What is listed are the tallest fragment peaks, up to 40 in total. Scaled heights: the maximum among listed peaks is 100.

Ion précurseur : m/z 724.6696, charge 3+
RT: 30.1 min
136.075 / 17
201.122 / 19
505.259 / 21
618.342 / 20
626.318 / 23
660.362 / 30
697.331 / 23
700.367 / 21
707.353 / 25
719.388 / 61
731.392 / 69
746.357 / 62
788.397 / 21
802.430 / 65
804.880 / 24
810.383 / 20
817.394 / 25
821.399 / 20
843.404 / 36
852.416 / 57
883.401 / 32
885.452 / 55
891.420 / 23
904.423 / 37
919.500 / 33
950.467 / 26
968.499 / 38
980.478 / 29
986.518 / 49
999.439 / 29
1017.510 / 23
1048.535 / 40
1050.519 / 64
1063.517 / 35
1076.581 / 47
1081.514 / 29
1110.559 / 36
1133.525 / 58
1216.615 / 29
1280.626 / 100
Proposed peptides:
1. NATNVEQAFM(ox)TM(ox)AAEIKDR, very likely
PTMs: oxidation on M10 and oxidation on M12
Formula: C89H146N26O33S2
Monoisotopic mass: 2170.9987 Da
Error: -5.4 ppm
Explained intensity: 22%
Bonds covered: 5 of 18
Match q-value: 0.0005
Protein: Uncharacterized protein (PPAR00522_LOCUS4648, A0A7S0UPC8)
Neutral mass: 2170.987 Da
Assignments:
660.362  y5
731.392  y6
802.430  y7
810.383  b8-H2O
986.518  y9-CH4SO
999.439  b18++
1050.519  y9

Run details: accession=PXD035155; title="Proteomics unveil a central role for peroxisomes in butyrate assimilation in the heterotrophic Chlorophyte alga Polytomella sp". The analysed material came from Polytomella sp. SAG 198.80. Sample details: strain: SAG 198.80; material: cells; medium: HBP medium with butyrate (1 gC/L); time: exponential growth phase. For digestion, trypsin was used. The spectra were recorded on Q Exactive HF.